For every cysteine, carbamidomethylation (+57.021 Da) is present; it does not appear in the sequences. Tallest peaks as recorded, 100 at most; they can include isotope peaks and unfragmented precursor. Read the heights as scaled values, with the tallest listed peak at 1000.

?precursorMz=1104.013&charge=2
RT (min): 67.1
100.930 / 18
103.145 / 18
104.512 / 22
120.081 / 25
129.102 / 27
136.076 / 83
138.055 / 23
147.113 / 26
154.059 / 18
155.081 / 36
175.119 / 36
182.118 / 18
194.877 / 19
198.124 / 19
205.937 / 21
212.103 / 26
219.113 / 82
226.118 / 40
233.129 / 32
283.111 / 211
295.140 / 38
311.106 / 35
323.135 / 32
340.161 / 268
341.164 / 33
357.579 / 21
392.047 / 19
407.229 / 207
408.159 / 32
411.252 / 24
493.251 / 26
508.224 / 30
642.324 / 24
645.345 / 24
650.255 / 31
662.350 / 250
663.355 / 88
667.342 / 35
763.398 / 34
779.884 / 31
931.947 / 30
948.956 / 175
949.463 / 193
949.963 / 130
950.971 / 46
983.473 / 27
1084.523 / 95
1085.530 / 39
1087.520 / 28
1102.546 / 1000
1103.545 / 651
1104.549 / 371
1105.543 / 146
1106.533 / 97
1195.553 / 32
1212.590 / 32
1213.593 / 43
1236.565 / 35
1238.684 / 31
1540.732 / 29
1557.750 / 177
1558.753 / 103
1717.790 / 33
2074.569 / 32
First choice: M[+15.9949]YPGANPTFQTGYTPGTPYK
Certainty: confident, 99%
Mods: oxidation on M1
Monoisotopic mass: 2206.0041 Da
Share of listed intensity explained: 45%
Fragment matches:
120.081	imm(F)
129.102	y1-H2O
136.076	imm(Y)
147.113	y1
155.081	int. PG
212.103	int. NP
226.118	int. PGA
283.111	a2
311.106	b2
340.161	int. PGAN
341.164	int. PGAN M+1
407.229	y3
408.159	b3
650.255	b6
662.350	y6
663.355	y6 M+1
763.398	y7
948.956	y18++
949.463	y18++ M+1
949.963	y18++ M+2
983.473	y9
1084.523	y10
1085.530	y10 M+1
1195.553	y11-NH3
1212.590	y11
1213.593	y11 M+1
1540.732	y14-NH3
1557.750	y14
1558.753	y14 M+1

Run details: The biological material was derived from Homo sapiens. The sample: strain: SH-SY5Y; material: cells; genotype: tetracycline-inducible TrkA expression, induced; treatment: NGF, unstimulated control (SILAC mix); method: Q Exactive, triple SILAC labelling; extract: whole proteome, fractionated; silac time points: 0, 24, 48 h; fraction: F10. For these spectra the fragmentation method was HCD.